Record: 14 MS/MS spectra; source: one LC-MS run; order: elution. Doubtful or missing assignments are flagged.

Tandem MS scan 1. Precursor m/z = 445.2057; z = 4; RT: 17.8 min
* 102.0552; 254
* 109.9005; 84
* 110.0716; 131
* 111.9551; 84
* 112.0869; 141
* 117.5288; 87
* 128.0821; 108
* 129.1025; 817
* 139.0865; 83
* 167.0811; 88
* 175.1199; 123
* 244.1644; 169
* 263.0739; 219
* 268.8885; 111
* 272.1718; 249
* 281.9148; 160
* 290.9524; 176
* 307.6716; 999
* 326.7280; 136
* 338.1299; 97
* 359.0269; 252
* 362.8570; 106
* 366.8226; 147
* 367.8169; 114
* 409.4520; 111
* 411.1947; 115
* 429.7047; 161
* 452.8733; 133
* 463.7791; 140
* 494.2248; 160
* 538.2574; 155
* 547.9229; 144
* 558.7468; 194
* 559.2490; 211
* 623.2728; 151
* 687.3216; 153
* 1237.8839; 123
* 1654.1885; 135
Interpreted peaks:
ion	m/z
y1 +R	175.1199
y2 +P	272.1718
y5^2 +GER	307.6716
y7^2 +EN(deam)	429.7047
y8^2 +E	494.2248
y9^2 +E	558.7468
y10^2 +E	623.2728
y11^2 +K	687.3216
imm(E)	102.0552
imm(R-NH3)	112.0869
y9^2 isotope	559.2490
Plausible peptides:
1. M(ox)EKKEEEEN(deam)GERPR, probability 98%

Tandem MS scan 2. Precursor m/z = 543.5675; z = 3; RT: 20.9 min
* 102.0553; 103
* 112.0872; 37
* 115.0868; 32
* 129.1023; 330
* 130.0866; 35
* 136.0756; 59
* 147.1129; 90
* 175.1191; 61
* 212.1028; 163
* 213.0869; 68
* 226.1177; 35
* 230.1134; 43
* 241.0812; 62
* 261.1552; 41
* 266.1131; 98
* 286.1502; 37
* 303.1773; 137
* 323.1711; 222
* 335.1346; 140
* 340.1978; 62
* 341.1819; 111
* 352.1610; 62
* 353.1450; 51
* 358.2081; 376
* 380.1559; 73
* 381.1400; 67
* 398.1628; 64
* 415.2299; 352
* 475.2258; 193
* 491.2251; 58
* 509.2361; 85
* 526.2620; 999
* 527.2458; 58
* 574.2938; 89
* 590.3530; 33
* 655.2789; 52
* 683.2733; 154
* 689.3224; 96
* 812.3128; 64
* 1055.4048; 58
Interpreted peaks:
ion	m/z
y1 +R	175.1191
y3 +AG	303.1773
y5 +GD	475.2258
y6 +V	574.2938
y7 +D	689.3224
b2 +RE	286.1502
b7	683.2733
b8 +E	812.3128
b10 +QD	1055.4048
a7	655.2789
imm(E)	102.0553
imm(R-NH3)	112.0872
Plausible peptides:
1. REGGD(-h2o)GEEQDVGDAGR, probability 60%
2. REGGDGE(-h2o)EQDVGDAGR, probability 15%
3. RE(-h2o)GGDGEEQDVGDAGR, probability 10%

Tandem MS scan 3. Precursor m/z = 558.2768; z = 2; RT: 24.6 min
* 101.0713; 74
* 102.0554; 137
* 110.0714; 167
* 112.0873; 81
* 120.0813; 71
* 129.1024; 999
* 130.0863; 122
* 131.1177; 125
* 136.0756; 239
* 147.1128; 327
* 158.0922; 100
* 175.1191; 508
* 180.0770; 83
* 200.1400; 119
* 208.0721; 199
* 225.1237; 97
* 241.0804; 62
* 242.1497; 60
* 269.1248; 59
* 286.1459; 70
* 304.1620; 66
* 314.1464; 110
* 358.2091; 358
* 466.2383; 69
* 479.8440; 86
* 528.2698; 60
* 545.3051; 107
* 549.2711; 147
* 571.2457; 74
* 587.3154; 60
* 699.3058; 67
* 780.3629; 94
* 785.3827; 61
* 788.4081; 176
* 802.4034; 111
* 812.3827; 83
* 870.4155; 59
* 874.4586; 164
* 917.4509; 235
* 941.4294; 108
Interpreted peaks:
ion	m/z
y1 +R	175.1191
y2 +E	304.1620
y4 +QL	545.3051
y6 +QE	802.4034
b2 +(fo)-ER	314.1464
b4 +QE	571.2457
b5 +Q	699.3058
b6 +L	812.3827
b7 +E	941.4294
y1-NH3	158.0922
y6-NH3	785.3827
precursor-H2O^2	549.2711
imm(Q)	101.0713
imm(E)	102.0554
imm(R-NH3)	112.0873
Plausible peptides:
1. (fo)-ERQEQLER, probability 60%

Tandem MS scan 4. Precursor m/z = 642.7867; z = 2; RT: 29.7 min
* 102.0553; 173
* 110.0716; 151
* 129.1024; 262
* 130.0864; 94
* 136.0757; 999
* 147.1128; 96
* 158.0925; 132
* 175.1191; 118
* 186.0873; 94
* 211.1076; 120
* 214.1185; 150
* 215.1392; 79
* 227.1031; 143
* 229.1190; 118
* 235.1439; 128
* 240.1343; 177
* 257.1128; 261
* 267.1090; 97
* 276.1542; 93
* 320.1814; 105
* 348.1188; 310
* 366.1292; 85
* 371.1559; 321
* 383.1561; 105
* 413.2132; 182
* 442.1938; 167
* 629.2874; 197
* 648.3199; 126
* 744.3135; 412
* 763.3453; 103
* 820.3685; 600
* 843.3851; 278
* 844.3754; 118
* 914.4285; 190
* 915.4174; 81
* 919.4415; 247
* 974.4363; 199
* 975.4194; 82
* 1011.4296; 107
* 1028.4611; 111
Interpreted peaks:
ion	m/z
y1 +K	147.1128
y2 +E	276.1542
y3 +H	413.2132
y5 +SE	629.2874
y6 +D	744.3135
y7 +V	843.3851
y8 +A	914.4285
y9 +N	1028.4611
b2 +(fo)-EV	257.1128
b3 +N	371.1559
b4 +A	442.1938
y1-H2O	129.1024
y1-NH3	130.0864
y9-NH3	1011.4296
a2	229.1190
imm(E)	102.0553
imm(H)	110.0716
Plausible peptides:
1. (fo)-EVNAVDSEHEK, probability 90%

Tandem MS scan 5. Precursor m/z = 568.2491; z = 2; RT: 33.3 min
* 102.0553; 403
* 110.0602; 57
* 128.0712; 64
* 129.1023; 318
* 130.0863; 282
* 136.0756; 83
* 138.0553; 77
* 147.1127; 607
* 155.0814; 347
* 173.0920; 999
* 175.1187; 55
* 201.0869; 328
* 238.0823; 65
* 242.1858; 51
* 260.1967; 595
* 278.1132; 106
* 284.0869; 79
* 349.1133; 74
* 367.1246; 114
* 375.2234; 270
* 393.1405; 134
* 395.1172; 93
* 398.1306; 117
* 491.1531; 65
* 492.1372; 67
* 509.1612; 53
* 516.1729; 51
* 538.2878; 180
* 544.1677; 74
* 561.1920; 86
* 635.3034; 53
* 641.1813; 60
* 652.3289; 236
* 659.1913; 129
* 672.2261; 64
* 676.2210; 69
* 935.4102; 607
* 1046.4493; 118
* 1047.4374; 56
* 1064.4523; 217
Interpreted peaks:
ion	m/z
y1 +K	147.1127
y2 +I	260.1967
y3 +D	375.2234
y4 +Y	538.2878
y5 +N	652.3289
y8 +D(-h2o)GE	935.4102
y9 +E	1064.4523
b2 +AE	201.0869
y1-H2O	129.1023
y1-NH3	130.0863
y2-H2O	242.1858
y5-NH3	635.3034
y9-H2O	1046.4493
a2	173.0920
internal NY	278.1132
internal ED(-h2o)G	284.0869
internal NYD	393.1405
internal D(-h2o)GEN	398.1306
imm(E)	102.0553
imm(Y)	136.0756
Plausible peptides:
1. AED(-h2o)GENYDIK, probability 75%
2. AEDGE(-h2o)NYDIK, probability 15%

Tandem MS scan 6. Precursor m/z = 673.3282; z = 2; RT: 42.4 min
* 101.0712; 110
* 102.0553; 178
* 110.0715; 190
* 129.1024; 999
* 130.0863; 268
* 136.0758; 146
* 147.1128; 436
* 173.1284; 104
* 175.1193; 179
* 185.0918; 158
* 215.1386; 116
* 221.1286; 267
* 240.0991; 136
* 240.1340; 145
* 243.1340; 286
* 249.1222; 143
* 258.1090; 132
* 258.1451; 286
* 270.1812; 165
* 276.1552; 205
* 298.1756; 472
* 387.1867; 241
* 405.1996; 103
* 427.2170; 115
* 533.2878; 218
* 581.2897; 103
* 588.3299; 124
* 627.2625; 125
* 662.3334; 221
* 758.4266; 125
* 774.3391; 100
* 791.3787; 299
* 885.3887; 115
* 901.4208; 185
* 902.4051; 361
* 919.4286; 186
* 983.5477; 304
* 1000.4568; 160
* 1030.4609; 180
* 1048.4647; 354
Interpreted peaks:
ion	m/z
y1 +K	147.1128
y2 +E	276.1552
y3 +E	405.1996
y4 +K	533.2878
y5 +E	662.3334
y6 +E	791.3787
y7 +Q	919.4286
y8 +E	1048.4647
y9^2 +L	581.2897
b2 +(fo)-GV	185.0918
b3 +L	298.1756
b4 +E	427.2170
y1-H2O	129.1024
y1-NH3	130.0863
y2-H2O	258.1451
y3-H2O	387.1867
y6-NH3	774.3391
y7-H2O	901.4208
y7-NH3	902.4051
y8-H2O	1030.4609
a3	270.1812
internal LE-CO	215.1386
internal EQ-H2O	240.0991
internal LE	243.1340
internal EQ	258.1090
imm(Q)	101.0712
imm(E)	102.0553
Plausible peptides:
1. (fo)-GVLEQEEKEEK, probability 90%

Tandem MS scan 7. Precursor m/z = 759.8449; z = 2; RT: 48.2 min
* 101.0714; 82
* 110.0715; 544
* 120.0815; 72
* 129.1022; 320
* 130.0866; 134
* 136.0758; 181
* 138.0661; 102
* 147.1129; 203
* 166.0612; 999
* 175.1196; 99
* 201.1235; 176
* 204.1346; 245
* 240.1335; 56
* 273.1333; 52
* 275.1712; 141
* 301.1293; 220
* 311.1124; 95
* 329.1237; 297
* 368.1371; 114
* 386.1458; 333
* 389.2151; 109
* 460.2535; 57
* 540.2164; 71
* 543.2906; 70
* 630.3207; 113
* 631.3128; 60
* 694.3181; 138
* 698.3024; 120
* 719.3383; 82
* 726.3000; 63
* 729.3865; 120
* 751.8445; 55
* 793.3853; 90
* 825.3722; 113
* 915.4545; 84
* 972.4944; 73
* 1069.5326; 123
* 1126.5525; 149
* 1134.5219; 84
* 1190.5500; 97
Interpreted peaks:
ion	m/z
y1 +K	147.1129
y2 +G	204.1346
y3 +A	275.1712
y4 +N	389.2151
y5 +A	460.2535
y7 +SM(ox)	694.3181
y8 +V	793.3853
y12	1190.5500
b1 +(fo)-H	166.0612
b2 +Y	329.1237
b3 +G	386.1458
b5 +PG	540.2164
b6 +W	726.3000
b7 +V	825.3722
y1-H2O	129.1022
y1-NH3	130.0866
y6-CH4SO	543.2906
y7-CH4SO	630.3207
y8-CH4SO	729.3865
y10-CH4SO	972.4944
b2-H2O	311.1124
b3-H2O	368.1371
a1	138.0661
a2	301.1293
a6	698.3024
imm(H)	110.0715
imm(Y)	136.0758
Plausible peptides:
1. (fo)-HYGPGWVSM(ox)ANAGK, probability 85%

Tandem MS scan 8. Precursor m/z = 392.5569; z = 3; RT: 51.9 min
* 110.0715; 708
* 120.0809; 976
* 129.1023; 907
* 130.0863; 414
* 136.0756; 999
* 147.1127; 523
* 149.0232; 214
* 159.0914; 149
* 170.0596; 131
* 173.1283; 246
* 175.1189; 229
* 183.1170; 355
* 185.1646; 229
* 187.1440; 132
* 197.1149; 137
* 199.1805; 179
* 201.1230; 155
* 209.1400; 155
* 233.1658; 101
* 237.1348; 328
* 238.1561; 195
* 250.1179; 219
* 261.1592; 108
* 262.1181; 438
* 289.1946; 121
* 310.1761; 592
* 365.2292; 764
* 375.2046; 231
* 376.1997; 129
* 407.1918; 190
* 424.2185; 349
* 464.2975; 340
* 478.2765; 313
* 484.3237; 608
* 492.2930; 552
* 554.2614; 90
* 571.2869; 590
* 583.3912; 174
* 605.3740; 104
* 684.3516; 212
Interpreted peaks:
ion	m/z
y1 +K	147.1127
y2 +Y	310.1761
y3 +N	424.2185
y4 +F	571.2869
b3^2 +(fo)-KVH	197.1149
b4 +V	492.2930
b5 +I	605.3740
y1-NH3	130.0863
y3-NH3	407.1918
y4-NH3	554.2614
b2-H2O	238.1561
b3-NH3	376.1997
a1	129.1023
a3	365.2292
a4	464.2975
internal VH-CO	209.1400
internal IF-CO	233.1658
internal VH	237.1348
internal IF	261.1592
internal FN	262.1181
internal IFN	375.2046
imm(H)	110.0715
imm(F)	120.0809
imm(Y)	136.0756
Plausible peptides:
1. (fo)-KVHVIFNYK, probability 25%

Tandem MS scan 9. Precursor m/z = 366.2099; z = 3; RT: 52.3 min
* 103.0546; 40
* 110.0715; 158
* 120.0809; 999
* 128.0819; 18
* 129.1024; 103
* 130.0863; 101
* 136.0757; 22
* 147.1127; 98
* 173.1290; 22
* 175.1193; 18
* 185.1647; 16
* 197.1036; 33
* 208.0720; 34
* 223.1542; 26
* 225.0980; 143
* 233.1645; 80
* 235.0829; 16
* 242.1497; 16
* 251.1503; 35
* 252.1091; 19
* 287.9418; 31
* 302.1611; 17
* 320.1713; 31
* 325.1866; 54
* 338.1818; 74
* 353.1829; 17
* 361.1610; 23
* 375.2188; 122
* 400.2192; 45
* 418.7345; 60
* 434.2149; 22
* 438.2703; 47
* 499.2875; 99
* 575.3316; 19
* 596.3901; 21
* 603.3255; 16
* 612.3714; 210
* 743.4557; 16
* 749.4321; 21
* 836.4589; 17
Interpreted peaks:
ion	m/z
y1 +K	147.1127
y4 +D(-h2o)GV	400.2192
y5 +V	499.2875
y6 +L	612.3714
y7 +H	749.4321
y7^2	375.2188
y8 +S	836.4589
y8^2	418.7345
y1-H2O	129.1024
y1-NH3	130.0863
a2	233.1645
internal SH-CO	197.1036
internal HL-CO	223.1542
internal SH	225.0980
internal HL	251.1503
internal LSH-H2O	320.1713
internal LSH	338.1818
internal VD(-h2o)GV	353.1829
imm(H)	110.0715
imm(F)	120.0809
Plausible peptides:
1. FLSHLVD(-h2o)GVK, probability 85%

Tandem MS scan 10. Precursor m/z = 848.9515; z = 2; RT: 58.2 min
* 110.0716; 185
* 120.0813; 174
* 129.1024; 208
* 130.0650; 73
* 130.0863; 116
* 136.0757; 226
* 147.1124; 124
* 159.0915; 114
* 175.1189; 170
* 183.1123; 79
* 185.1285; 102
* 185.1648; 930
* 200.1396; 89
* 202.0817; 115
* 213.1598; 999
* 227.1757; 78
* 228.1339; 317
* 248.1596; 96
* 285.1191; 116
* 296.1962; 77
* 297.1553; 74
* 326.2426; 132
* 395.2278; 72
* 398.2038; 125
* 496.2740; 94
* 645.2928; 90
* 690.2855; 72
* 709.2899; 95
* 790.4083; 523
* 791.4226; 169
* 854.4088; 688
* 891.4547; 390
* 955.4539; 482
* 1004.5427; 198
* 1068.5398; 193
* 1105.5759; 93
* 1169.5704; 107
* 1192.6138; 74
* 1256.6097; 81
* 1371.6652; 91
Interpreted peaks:
ion	m/z
y1 +K	147.1124
y2 +T	248.1596
y3 +F	395.2278
y4 +T	496.2740
y7 +PNM(ox)	854.4088
y8 +T	955.4539
y9 +I	1068.5398
y10 +T	1169.5704
y11 +S	1256.6097
b2 +VI	213.1598
b3 +I	326.2426
y1-H2O	129.1024
y1-NH3	130.0863
y8-CH4SO	891.4547
y9-CH4SO	1004.5427
y11-CH4SO	1192.6138
y14-NH3^2	790.4083
a2	185.1648
internal IN-CO	200.1396
internal NS	202.0817
internal II	227.1757
internal IN	228.1339
imm(F)	120.0813
Plausible peptides:
1. VIINSTITPNM(ox)TFTK at M+1, probability 95%

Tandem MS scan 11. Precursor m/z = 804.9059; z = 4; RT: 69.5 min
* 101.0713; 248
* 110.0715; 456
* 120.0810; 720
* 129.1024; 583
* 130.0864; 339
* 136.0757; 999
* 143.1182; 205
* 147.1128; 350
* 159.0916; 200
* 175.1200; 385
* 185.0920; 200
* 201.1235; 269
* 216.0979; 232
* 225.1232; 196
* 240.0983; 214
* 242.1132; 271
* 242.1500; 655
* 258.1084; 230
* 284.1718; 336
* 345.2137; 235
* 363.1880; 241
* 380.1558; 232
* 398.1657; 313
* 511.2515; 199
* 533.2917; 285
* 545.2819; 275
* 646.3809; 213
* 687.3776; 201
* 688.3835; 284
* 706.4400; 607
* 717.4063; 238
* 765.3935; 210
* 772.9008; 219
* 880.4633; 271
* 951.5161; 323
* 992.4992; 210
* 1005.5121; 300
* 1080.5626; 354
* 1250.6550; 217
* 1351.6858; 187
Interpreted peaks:
ion	m/z
y1 +K	147.1128
y3 +DT	363.1880
y5 +GL	533.2917
y6 +L	646.3809
y7 +A	717.4063
y8 +Y	880.4633
y9 +A	951.5161
y10 +E	1080.5626
y12 +GL	1250.6550
y13 +T	1351.6858
y1-H2O	129.1024
y1-NH3	130.0864
a1	101.0713
internal ALG	242.1500
imm(Y)	136.0757
imm(W)	159.0916
Plausible peptides:
1. QTWTYLQDERAGREQTGLEAYALGLDTK at M+3, probability 85%

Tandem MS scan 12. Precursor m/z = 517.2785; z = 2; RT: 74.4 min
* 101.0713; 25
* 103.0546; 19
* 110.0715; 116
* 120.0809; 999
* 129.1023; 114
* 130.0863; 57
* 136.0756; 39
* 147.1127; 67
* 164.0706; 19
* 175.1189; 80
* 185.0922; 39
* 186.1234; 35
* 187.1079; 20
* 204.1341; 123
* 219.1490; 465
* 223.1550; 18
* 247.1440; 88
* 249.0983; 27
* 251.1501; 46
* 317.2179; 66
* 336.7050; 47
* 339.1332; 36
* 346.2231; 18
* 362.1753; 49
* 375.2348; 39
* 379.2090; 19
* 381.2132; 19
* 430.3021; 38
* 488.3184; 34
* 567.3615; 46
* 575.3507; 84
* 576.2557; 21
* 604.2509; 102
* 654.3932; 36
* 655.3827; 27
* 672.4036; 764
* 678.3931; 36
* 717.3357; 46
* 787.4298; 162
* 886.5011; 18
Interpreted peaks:
ion	m/z
y1 +K	147.1127
y2 +G	204.1341
y3 +L	317.2179
y4 +L	430.3021
y5 +H	567.3615
b2 +(fo)-YF	339.1332
b4 +QH	604.2509
b5 +L	717.3357
y1-H2O	129.1023
y1-NH3	130.0863
y2-H2O	186.1234
y2-NH3	187.1079
y6-NH3	678.3931
a1	164.0706
a4	576.2557
internal HL-CO	223.1550
internal HL	251.1501
internal QHL	379.2090
imm(Q)	101.0713
imm(H)	110.0715
imm(F)	120.0809
imm(Y)	136.0756
Plausible peptides:
1. (fo)-YFQHLLGK, probability 85%

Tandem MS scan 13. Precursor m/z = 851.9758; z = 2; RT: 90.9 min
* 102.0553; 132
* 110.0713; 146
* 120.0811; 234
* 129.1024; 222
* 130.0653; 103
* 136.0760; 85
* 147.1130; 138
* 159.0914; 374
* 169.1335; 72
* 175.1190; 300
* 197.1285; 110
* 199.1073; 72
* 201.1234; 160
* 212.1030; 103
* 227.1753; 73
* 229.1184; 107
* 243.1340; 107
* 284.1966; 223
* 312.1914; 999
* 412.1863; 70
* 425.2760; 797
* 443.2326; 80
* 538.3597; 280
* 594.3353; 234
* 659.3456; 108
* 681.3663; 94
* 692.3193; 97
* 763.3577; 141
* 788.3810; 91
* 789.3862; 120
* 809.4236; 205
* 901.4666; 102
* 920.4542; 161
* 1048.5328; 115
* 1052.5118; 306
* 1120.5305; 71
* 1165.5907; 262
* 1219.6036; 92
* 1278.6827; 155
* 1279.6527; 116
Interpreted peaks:
ion	m/z
y1 +K	147.1130
y6	594.3353
y7 +S	681.3663
y9 +GA	809.4236
y11 +DQ	1052.5118
y12 +L	1165.5907
y13 +L	1278.6827
b2 +(fo)-VA	199.1073
b3 +L	312.1914
b4 +L	425.2760
b5 +L	538.3597
y1-H2O	129.1024
y2-NH3	201.1234
y10-NH3	920.4542
a3	284.1966
internal LL	227.1753
internal LD	229.1184
imm(H)	110.0713
Plausible peptides:
1. (fo)-VALLLLDQGASPHAAAK, probability 90%

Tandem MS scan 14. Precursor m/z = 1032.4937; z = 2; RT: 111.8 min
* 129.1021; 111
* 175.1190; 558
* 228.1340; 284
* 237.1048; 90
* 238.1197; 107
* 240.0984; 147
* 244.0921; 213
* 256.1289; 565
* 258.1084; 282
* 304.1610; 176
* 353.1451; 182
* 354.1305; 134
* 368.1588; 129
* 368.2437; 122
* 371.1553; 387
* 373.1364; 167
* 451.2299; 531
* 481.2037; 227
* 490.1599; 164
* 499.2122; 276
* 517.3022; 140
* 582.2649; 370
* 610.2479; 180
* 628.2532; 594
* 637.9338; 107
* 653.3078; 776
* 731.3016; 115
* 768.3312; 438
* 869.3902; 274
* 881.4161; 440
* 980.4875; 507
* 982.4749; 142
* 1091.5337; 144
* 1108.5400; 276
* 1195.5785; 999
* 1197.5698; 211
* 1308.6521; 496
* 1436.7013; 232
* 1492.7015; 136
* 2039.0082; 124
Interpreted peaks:
ion	m/z
y1 +R	175.1190
y2 +E	304.1610
y3 +F	451.2299
y4 +M	582.2649
y5 +A	653.3078
y6 +D	768.3312
y7 +L	881.4161
y8 +V	980.4875
y9 +Q	1108.5400
y10 +S	1195.5785
y11 +L	1308.6521
y12 +Q	1436.7013
b2 +(fo)-NL	256.1289
b3 +D	371.1553
b4 +Q	499.2122
b5 +E	628.2532
b7 +QL	869.3902
y9-NH3	1091.5337
b2-H2O	238.1197
b3-H2O	353.1451
b3-NH3	354.1305
b4-H2O	481.2037
b5-H2O	610.2479
a2	228.1340
internal QE-H2O	240.0984
internal DQ	244.0921
internal QE	258.1084
internal DQE	373.1364
Plausible peptides:
1. (fo)-NLDQEQLSQVLDAMFER, probability 65%

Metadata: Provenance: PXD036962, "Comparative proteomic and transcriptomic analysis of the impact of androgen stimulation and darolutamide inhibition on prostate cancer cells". Organism of origin: Homo sapiens. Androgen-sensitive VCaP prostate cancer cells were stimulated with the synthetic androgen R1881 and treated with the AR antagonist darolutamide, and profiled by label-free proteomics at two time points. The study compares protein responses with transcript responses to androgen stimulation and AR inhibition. Conditions of this sample: strain: VCaP; material: prostate cancer cell line. Protease: trypsin. Measured on Q Exactive Plus (HCD).